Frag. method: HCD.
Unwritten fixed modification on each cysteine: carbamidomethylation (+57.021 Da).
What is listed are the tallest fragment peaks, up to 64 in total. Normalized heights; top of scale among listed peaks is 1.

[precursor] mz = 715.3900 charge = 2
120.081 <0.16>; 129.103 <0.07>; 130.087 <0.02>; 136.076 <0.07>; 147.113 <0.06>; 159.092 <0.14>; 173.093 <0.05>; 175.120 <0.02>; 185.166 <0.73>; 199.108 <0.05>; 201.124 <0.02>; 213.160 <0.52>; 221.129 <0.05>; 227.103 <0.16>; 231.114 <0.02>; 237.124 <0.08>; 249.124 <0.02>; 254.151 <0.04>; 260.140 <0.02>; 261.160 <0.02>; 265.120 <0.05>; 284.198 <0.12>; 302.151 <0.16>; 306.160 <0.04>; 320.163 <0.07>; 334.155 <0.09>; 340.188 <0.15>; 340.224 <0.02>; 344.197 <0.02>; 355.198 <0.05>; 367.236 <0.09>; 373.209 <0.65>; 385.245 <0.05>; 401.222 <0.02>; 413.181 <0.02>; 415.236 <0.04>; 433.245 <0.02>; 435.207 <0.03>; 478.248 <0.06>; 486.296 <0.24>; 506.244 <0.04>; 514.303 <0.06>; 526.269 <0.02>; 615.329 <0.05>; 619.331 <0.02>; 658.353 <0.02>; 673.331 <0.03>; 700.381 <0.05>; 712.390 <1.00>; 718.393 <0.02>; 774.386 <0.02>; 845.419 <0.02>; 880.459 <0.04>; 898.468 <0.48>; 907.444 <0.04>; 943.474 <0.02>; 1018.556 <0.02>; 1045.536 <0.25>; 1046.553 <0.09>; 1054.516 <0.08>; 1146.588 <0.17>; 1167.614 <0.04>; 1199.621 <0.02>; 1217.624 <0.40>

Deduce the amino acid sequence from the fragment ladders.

The neutral mass calculated from the precursor m/z 715.3900 and charge 2+ is 1428.765 Da.

y ladder as read from the C-terminus, with water plus a proton (19.018) as the base:
y1 147.113: +128.095 = K
y3 373.209: +226.096 = possibly E + P (order not shown)
y4 486.296: +113.087 = L/I
y5 615.329: +129.033 = E
y6 712.390: +97.061 = P
y7 898.468: +186.078 = W
y8 1045.536: +147.068 = F
y9 1146.588: +101.052 = T
y10 1217.624: +71.036 = A
Delta mass, final y ion to intact peptide (MH+): 212.15 = possibly L/I + V (order not shown)

The b series goes from the N-terminus, and its starting value is a proton (1.007):
b2 213.160: +212.153 = possibly L/I + V (order not shown)
b3 284.198: +71.038 = A
b4 385.245: +101.047 = T
b6 718.393: +333.148 = possibly F + W (order not shown)

Putting the steps together: <212.153>ATFWPEL<226.096>K. This is not a full sequence. Leu and Ile weigh the same, so both are written L.

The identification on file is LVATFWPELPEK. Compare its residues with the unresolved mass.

LV weighs 212.152, for the gap of 212.153.
PE weighs 226.095, for the gap of 226.096.
Peptide mass: 1428.765 Da (calculated).

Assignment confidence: 0.90
Interpreted peaks: {"147.11": "y1", "373.21": "y3", "486.30": "y4", "615.33": "y5", "712.39": "y6", "898.47": "y7", "1045.54": "y8", "1146.59": "y9", "1217.62": "y10", "213.16": "b2", "284.20": "b3", "385.25": "b4", "718.39": "b6", "129.10": "y1-H2O", "130.09": "y1-NH3", "355.20": "y3-H2O", "880.46": "y7-H2O", "1199.62": "y10-H2O", "367.24": "b4-H2O", "514.30": "b5-H2O", "700.38": "b6-H2O", "185.17": "a2", "173.09": "AT internal", "199.11": "PE-CO internal", "221.13": "TF-CO internal", "227.10": "PE internal", "231.11": "TF-H2O internal", "249.12": "TF internal", "302.15": "ATF-H2O internal", "306.16": "FW-CO internal", "320.16": "ATF internal", "334.16": "FW internal", "340.19": "PEL internal", "413.18": "WPE internal", "435.21": "TFW internal", "506.24": "ATFW internal", "526.27": "WPEL internal", "120.08": "immonium F", "159.09": "immonium W"}